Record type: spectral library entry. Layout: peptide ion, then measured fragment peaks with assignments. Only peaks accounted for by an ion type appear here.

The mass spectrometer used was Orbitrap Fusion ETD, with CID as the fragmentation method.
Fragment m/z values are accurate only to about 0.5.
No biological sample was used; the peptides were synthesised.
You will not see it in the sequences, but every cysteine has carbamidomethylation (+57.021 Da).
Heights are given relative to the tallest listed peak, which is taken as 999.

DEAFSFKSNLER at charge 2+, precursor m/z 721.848
217.0,"68" [a2]
245.0,"231" [b2]
316.1,"260" [b3]
417.1,"64" [y3]
435.1,"51" [a4]
463.2,"58" [b4]
490.8,"143" [y8++]
531.3,"142" [y4]
532.2,"161" [b5-H2O]
550.2,"66" [b5]
555.4,"80" [y9-H2O++]
564.3,"431" [y9++]
599.9,"999" [y10++]
618.3,"694" [y5]
619.3,"94" [y5 isotope]
655.4,"191" [y11-H2O++]
664.4,"679" [y11++]
697.3,"72" [b6]
712.6,"805" [precursor-H2O++]
746.4,"488" [y6]
747.4,"66" [y6 isotope]
893.5,"461" [y7]
912.4,"61" [b8]
962.4,"68" [y8-H2O]
980.5,"866" [y8]
981.5,"136" [y8 isotope]
1127.5,"193" [y9]
1198.5,"81" [y10]
1268.5,"64" [b11]
Certainty: 99%

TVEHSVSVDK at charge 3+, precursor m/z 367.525
147.1,"29" [y1]
173.1,"336" [a2]
201.1,"170" [b2]
360.9,"429" [y3]
441.8,"577" [y8-H2O++]
448.2,"137" [y4]
450.9,"999" [y8++]
467.2,"22" [b4]
500.3,"186" [y9++]
634.3,"35" [y6]
Certainty: 99%

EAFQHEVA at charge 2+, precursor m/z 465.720
201.1,"52" [b2]
330.1,"100" [b3-H2O]
421.3,"963" [b7++]
437.1,"60" [y4-H2O]
455.2,"123" [y4]
456.8,"850" [precursor-H2O++]
458.2,"66" [b4-H2O]
583.3,"110" [y5]
584.3,"43" [y5 isotope]
724.3,"338" [b6-H2O]
730.2,"152" [y6]
731.3,"47" [y6 isotope]
742.2,"69" [b6]
823.4,"999" [b7-H2O]
841.3,"107" [b7]
Certainty: 99%